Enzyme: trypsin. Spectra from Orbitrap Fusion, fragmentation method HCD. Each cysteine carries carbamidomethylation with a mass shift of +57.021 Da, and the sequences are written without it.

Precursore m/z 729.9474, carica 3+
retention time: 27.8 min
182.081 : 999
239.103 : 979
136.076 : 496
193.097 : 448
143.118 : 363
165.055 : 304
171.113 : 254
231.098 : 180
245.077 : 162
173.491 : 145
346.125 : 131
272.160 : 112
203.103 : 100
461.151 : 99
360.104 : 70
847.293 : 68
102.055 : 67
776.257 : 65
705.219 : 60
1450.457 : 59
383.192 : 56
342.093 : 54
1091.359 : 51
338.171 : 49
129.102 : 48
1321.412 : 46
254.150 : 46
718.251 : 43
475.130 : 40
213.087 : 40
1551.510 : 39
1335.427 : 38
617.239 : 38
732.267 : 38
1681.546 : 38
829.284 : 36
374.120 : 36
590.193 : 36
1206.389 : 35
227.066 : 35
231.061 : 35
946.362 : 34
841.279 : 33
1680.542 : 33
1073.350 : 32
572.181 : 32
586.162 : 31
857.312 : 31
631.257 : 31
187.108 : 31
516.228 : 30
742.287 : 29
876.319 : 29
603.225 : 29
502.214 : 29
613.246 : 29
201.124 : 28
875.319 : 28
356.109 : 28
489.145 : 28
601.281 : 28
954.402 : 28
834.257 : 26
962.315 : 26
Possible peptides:
1. AVTEDDEDEDDDKEDEVGY: confident, 99%
Mods: none
Elemental formula: C87H126N20O46
Explained intensity: 71%
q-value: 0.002
Organism: Homo sapiens
Order not shown by the fragments: A1-V2, E4-D5, E7-D8, E9-D11, D12-E16
Marked peaks: 182.081 -> y1; 239.103 -> y2; 338.171 -> y3; 954.402 -> y8; 171.113 -> b2; 272.160 -> b3; 516.228 -> b5; 631.257 -> b6; 875.319 -> b8; 254.150 -> b3-H2O; 383.192 -> b4-H2O; 613.246 -> b6-H2O; 742.287 -> b7-H2O; 857.312 -> b8-H2O; 143.118 -> a2; 201.124 -> int(VT); 203.103 -> int(TE-CO); 213.087 -> int(TE-H2O); 227.066 -> int(ED-H2O); 231.061 -> int(DD); 231.098 -> int(TE); 245.077 -> int(ED); 342.093 -> int(EDD-H2O); 346.125 -> int(TED); 356.109 -> int(EDE-H2O); 360.104 -> int(EDD); 374.120 -> int(EDE); 461.151 -> int(TEDD); 475.130 -> int(DDED); 489.145 -> int(EDDE); 502.214 -> int(KEDE); 102.055 -> imm. E; 136.076 -> imm. Y; 876.319 -> b8 isotope